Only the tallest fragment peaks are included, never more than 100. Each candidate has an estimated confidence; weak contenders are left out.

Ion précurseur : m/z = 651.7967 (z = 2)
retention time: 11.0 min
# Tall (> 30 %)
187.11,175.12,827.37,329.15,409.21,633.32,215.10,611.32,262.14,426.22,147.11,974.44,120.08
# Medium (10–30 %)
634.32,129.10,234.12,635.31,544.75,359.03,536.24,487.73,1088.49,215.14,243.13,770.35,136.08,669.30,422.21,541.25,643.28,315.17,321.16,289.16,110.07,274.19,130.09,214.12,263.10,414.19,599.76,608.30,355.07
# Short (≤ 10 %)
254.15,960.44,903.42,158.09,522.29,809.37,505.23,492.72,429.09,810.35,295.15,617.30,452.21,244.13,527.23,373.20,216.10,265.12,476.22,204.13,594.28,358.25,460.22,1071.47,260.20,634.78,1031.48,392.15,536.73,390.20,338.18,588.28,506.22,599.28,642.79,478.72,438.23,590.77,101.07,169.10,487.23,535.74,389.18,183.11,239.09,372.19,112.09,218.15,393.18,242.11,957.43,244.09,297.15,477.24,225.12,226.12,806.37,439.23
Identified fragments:
Imm-Q: 101.07
Imm-H: 110.07
Imm-R-NH3: 112.09
Imm-F: 120.08
y1-NH3: 158.09
y1: 175.12
a2: 187.11
VN internal: 214.12
b2: 215.10
QD-CO internal: 216.10
QD internal: 244.09
y2: 289.16
b3: 329.15
y7 2+: 414.19
y3: 426.22
b4: 476.22
y8-H2O 2+: 478.72
y8 2+: 487.73
y9-H2O 2+: 535.74
y4: 541.25
y9 2+: 544.75
y10 2+: 594.28
precursor-H2O 2+: 642.79
precursor-NH3 2+: 643.28
y5: 669.30
y6: 770.35
y7-H2O: 809.37
y7-NH3: 810.35
y7: 827.37
y8: 974.44
y9-NH3: 1071.47
y9: 1088.49
ID: DVNFGTQDHNR
Est. probability: 99%
Modifications: none; Elemental formula: C53H79N19O20; Precursor error: +3.0 ppm; Cleavages seen: 10 of 10; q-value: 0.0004; Precursor neutral mass: 1301.579 Da; Peptide ends: one end was not made by the enzyme; Order not shown by the fragments: none

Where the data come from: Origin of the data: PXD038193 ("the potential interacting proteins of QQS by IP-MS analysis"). The sample comes from Arabidopsis thaliana. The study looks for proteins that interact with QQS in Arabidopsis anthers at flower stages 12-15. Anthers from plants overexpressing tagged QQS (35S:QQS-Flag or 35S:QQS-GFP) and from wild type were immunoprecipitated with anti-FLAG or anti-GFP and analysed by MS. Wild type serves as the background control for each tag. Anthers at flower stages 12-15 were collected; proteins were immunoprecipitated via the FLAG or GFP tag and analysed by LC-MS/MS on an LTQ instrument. Sample conditions: material: anthers; time: flower stage 12-15; genotype: QQS overexpression (35S:QQS-GFP); extract: anti-GFP immunoprecipitation. The protease here was trypsin. Peptides were fragmented with HCD and the spectra were recorded on LTQ.